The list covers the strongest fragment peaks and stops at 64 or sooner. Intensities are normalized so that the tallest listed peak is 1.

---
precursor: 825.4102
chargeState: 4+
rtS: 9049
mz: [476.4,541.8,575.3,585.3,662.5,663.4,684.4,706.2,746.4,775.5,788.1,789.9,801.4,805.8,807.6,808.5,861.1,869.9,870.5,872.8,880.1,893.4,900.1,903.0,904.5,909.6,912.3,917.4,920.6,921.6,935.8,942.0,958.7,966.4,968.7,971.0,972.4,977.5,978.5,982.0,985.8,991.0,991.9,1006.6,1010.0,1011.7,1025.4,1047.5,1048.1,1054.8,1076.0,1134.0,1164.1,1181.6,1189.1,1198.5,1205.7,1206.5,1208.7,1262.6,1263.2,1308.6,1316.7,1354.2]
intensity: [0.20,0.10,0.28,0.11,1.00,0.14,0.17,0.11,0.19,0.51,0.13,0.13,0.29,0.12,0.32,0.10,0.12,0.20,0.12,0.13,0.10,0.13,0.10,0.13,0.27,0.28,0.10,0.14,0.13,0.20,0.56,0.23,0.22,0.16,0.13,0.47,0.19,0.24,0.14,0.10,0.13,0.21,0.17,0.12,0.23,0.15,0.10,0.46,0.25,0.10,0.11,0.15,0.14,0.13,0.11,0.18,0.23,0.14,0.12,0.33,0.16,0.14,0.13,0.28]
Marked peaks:
476.4: y4
585.3: b6
662.5: y6
663.4: y6 13C
684.4: b7
775.5: y7
869.9: y15 2+
904.5: y8
909.6: b17 2+
935.8: y16 2+
991.0: b18 2+
1047.5: b19 2+
1205.7: y11
1206.5: y11 13C
1262.6: b23 2+
1316.7: b13
Likeliest peptide: ASLIEAVAETSDELMEKYLGDEEISVSELK [99%]
PTMs: none | Precursor mass error: +1.7 ppm | Bonds covered: 12 of 29 | Observed mass: 3297.612 Da | Order not shown by the fragments: A1-A6, A8-E13, E16-K17, G20-E22, S25-V26, S27-K30

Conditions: Sample organism: Staphylococcus aureus subsp. aureus str. Newman. Protease used: trypsin. MS/MS fragmentation: CID. Fragment tolerance: 0.5 m/z.